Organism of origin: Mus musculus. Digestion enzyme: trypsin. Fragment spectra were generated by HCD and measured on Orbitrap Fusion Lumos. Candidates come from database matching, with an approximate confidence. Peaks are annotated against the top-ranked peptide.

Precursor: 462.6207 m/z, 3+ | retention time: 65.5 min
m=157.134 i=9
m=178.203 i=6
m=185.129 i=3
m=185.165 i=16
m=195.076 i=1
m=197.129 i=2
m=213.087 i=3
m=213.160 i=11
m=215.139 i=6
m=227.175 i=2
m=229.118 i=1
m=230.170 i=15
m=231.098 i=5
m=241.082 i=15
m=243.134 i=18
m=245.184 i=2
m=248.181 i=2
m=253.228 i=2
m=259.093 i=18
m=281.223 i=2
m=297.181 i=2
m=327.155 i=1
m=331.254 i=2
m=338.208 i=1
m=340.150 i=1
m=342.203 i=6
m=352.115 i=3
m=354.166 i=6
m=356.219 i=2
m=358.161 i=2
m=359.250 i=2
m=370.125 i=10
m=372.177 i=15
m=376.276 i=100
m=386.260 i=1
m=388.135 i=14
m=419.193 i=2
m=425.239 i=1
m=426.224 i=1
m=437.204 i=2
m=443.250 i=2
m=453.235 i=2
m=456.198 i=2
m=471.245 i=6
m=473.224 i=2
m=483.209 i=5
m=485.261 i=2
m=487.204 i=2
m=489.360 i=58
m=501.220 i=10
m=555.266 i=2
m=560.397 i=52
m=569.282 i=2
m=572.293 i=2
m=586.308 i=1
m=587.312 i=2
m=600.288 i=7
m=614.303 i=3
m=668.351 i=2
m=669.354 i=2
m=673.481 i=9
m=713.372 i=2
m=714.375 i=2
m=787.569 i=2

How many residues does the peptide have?
It has 10 residues.

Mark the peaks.
157.134 int(LA-28)
185.129 int(LA)
185.165 a2
213.160 b2
215.139 int(LE-28)
227.175 int(LL)
230.170 tag ion
231.098 int(EE-28)
241.082 int(EE-18)
243.134 int(LE)
245.184 y2(2+)
259.093 int(EE)
338.208 int(ELL-18)
342.203 b3
354.166 int(LEE-18)
356.219 int(ELL)
359.250 y1-17
370.125 int(EEE-18)
372.177 int(LEE)
376.276 y1
388.135 int(EEE)
443.250 a4
453.235 b4-18
471.245 b4
485.261 int(EELL)
489.360 y2
501.220 int(LEEE)
560.397 y3
572.293 a5
600.288 b5
673.481 y4
713.372 b6

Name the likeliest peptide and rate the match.
VLEEELLALK(tmt)
Certainty: confident
Also possible: -

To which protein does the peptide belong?
3-hydroxyisobutyryl-CoA hydrolase, mitochondrial (Hibch, Q8QZS1), residues 223 to 232.